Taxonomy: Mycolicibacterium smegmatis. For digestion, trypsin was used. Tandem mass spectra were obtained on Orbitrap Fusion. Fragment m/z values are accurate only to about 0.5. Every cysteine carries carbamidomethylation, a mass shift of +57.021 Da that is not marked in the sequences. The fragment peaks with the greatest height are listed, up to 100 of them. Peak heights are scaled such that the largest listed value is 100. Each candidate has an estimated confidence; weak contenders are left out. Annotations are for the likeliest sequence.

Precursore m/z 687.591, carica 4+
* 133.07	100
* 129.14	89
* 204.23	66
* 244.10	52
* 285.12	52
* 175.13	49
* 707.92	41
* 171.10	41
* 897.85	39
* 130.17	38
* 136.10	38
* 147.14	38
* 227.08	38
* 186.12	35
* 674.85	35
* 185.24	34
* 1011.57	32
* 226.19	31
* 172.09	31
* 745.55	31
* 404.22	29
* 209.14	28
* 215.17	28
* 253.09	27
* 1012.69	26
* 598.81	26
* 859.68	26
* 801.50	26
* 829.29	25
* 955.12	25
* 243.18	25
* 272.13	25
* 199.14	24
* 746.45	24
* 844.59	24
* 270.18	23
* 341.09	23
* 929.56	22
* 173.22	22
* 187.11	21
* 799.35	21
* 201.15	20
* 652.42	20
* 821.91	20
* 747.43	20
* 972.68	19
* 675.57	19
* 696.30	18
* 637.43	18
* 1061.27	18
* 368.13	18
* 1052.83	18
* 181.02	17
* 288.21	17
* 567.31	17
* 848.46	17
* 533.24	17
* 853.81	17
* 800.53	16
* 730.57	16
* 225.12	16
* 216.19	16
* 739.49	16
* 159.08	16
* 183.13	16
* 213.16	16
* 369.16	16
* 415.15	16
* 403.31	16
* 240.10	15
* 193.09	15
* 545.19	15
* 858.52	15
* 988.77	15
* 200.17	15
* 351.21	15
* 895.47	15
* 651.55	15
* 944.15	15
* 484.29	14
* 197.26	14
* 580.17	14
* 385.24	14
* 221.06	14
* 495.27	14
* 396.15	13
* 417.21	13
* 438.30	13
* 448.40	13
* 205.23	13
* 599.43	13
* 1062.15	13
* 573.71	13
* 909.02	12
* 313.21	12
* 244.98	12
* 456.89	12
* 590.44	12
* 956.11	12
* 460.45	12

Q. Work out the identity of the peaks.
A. y1+ +K at 147.14; y2+ +G at 204.23; y4+ +SL at 404.22; y5+ +E at 533.24; y16++ at 897.85; y17++ +D at 955.12; y18++ +L at 1011.57; y18+++ at 674.85; y19++ +V at 1061.27; y19+++ at 707.92; b2+ +DQ at 244.10; b4+ +NG at 415.15; y1-H2O+ at 129.14; y2-H2O+ at 186.12; b2-H2O+ at 226.19

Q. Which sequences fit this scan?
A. DQNGLVVLDHDEHMRPGTTVESLGK (firm)

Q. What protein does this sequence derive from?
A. Acetyl-CoA acetyltransferase (MSMEG_5721, A0R466), residues 196 to 220.

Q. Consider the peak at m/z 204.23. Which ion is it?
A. Ion y2+ is the peak at m/z 204.23: the last 2 residues (GK), charge 1+.

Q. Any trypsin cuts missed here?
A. It has none.

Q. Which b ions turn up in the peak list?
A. b2 and b4.